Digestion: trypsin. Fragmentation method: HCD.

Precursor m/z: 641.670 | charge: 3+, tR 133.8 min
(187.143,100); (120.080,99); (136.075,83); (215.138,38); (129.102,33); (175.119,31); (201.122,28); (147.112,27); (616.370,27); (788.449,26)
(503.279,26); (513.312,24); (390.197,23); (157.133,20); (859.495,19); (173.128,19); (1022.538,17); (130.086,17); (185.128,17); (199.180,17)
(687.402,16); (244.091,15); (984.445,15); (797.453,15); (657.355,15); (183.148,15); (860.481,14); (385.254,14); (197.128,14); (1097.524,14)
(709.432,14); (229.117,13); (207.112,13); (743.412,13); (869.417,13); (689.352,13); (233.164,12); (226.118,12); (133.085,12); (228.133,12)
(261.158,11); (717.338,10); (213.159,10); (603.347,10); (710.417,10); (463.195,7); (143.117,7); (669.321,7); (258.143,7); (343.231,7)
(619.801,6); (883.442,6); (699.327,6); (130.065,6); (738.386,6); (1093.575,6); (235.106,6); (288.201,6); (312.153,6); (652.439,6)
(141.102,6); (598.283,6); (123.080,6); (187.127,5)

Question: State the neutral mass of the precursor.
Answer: 1921.988 Da, i.e. (m/z − 1.00728) × 3.

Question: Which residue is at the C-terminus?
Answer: K, lysine.

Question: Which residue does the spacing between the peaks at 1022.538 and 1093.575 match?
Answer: Delta = 71.037; match: alanine (A) (residue mass 71.037).

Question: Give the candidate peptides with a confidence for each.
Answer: TISAQDTLAYATALLNEK, probability 0.99

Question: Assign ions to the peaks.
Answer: 129.102 -> y1-H2O; 130.086 -> y1-NH3; 136.075 -> Imm-Y; 147.112 -> y1; 157.133 -> internal LA-CO; 173.128 -> internal IS-CO; 185.128 -> internal LA; 187.143 -> a2; 197.128 -> b2-H2O; 201.122 -> internal IS; 207.112 -> internal AY-CO; 215.138 -> b2; 228.133 -> internal LN; 235.106 -> internal AY; 244.091 -> internal QD; 258.143 -> y2-H2O; 390.197 -> y3; 503.279 -> y4; 598.283 -> b6-H2O; 616.370 -> y5; 687.402 -> y6; 699.327 -> b7-H2O; 717.338 -> b7; 788.449 -> y7; 859.495 -> y8; 883.442 -> b9-H2O; 1022.538 -> y9; 1093.575 -> y10

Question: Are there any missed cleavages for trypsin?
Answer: None present.

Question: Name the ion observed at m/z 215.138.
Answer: m/z 215.138: b2, the first 2 residues (TI), charge 1+.

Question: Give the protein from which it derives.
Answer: Ubiquitin carboxyl-terminal hydrolase 24 (USP24, Q9UPU5), residues 2559 to 2576.